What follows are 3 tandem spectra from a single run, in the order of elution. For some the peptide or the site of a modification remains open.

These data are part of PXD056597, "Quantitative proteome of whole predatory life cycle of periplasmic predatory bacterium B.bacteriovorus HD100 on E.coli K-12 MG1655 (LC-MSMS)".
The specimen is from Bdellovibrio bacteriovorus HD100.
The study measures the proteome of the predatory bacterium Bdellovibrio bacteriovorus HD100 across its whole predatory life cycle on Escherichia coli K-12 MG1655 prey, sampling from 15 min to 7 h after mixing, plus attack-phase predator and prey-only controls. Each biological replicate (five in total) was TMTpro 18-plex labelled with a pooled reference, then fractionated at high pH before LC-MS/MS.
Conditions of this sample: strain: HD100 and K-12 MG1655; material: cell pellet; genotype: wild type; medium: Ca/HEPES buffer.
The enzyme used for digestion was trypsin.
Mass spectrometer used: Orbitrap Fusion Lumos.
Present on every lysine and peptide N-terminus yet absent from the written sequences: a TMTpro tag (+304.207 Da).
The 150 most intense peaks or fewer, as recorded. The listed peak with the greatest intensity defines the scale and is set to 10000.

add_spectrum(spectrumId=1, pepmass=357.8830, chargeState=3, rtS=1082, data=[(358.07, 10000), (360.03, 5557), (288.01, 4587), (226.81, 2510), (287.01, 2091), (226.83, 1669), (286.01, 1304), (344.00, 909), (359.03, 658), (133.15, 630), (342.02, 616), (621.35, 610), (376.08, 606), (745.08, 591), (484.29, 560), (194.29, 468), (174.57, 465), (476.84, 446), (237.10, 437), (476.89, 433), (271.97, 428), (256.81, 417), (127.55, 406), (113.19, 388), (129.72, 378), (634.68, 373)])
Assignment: not identified

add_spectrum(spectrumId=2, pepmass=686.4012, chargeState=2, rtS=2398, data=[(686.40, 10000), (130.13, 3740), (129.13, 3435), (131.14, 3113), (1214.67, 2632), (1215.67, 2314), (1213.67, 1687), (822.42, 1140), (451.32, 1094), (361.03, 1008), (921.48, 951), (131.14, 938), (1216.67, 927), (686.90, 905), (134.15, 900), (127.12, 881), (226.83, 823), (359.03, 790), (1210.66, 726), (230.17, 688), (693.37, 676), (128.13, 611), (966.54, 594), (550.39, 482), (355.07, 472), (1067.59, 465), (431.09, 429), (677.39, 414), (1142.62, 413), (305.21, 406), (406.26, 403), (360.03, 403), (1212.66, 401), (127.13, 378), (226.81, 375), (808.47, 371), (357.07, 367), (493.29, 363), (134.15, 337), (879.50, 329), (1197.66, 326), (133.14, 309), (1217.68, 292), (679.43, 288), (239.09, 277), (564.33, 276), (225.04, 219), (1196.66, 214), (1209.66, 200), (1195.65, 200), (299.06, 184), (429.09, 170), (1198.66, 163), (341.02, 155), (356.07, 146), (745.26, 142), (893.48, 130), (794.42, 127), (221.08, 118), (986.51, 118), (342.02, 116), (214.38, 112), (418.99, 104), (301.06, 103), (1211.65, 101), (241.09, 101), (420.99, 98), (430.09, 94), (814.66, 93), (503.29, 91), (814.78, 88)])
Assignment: TSEADIK
Certainty: 15%
Not ruled out: TSAEDIK [10%]
The peaks leave doubt about the order of one residue pair.
Assigned peaks (first sequence): 451.32 is y(1); 679.43 is y(3); 879.50 is y(5); 966.54 is y(6); 406.26 is b(1); 493.29 is b(2); 693.37 is b(4); 921.48 is b(6); 677.39 is prec-H2O++; 686.40 is prec++; 305.21 is cleaved tag; 127.12 is tag reporter; 127.13 is tag reporter; 128.13 is tag reporter; 129.13 is tag reporter; 130.13 is tag reporter; 131.14 is tag reporter; 131.14 is tag reporter; 133.14 is tag reporter; 134.15 is tag reporter; 134.15 is tag reporter; 686.90 is prec++ isotope

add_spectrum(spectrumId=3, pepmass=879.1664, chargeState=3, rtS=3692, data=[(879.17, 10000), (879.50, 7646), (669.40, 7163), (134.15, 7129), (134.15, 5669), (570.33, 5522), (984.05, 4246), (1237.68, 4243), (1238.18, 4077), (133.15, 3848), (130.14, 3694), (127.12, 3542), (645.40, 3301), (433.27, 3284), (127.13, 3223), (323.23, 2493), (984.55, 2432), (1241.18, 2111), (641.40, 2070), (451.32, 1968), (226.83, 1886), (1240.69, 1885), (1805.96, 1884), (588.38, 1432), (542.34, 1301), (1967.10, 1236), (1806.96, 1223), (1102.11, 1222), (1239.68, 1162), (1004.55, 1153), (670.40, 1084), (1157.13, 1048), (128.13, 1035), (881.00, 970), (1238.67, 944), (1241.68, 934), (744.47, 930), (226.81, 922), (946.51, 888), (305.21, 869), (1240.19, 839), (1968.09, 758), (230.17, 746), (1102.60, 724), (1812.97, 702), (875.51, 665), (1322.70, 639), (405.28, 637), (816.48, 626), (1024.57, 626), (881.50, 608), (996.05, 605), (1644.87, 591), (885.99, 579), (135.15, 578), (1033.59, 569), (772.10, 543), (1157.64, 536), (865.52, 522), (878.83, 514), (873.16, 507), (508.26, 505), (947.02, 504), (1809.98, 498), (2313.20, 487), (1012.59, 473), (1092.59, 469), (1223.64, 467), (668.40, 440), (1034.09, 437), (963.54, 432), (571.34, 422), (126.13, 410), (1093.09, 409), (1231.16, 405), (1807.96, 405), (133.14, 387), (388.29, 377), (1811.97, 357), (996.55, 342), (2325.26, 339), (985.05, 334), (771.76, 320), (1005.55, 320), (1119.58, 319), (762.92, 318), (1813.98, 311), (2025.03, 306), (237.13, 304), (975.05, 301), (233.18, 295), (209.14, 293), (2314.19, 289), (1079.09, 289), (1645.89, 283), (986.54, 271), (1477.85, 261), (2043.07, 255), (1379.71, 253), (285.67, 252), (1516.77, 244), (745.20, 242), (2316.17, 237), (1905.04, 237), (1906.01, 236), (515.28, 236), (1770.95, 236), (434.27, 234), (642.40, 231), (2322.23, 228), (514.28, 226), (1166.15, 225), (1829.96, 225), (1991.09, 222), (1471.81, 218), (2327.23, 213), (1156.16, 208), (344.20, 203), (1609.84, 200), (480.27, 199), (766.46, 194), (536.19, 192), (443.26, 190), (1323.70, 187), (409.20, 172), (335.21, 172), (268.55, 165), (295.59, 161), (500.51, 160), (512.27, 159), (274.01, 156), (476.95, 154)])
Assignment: unknown